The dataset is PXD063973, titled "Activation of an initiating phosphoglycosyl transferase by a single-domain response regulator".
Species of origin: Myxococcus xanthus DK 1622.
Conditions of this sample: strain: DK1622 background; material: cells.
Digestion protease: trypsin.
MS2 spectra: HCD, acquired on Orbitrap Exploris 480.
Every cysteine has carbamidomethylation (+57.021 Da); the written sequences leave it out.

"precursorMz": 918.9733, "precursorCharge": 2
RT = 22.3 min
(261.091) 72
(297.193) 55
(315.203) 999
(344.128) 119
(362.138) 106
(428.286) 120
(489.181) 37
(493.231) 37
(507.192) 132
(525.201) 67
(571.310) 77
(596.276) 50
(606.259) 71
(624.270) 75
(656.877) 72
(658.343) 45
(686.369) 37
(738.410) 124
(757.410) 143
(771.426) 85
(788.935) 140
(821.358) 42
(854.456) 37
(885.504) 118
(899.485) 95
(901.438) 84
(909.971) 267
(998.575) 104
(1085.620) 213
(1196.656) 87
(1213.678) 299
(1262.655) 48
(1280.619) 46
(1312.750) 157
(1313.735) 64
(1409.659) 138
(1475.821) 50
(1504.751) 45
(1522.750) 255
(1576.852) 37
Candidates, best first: {"EMTYVQSLKAEEIPAK": "very high, 99%"}
Calculated mass: 1835.9339 Da
Error: -1.0 ppm
Intensity explained: 85%
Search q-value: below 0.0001
Neutral mass: 1835.932 Da
Fragment ions:
261.091 b2
297.193 y3-H2O
315.203 y3
344.128 b3-H2O
362.138 b3
428.286 y4
507.192 b4-H2O
525.201 b4
596.276 a5
606.259 b5-H2O
624.270 b5
656.877 y12 2+
686.369 y6
738.410 y13 2+
757.410 y7
788.935 y14 2+
821.358 b7-H2O
854.456 y15 2+
885.504 y8
909.971 prec-H2O 2+
1085.620 y10
1196.656 y11-NH3
1213.678 y11
1280.619 b11
1312.750 y12
1409.659 b12
1475.821 y13
1522.750 b13
1576.852 y14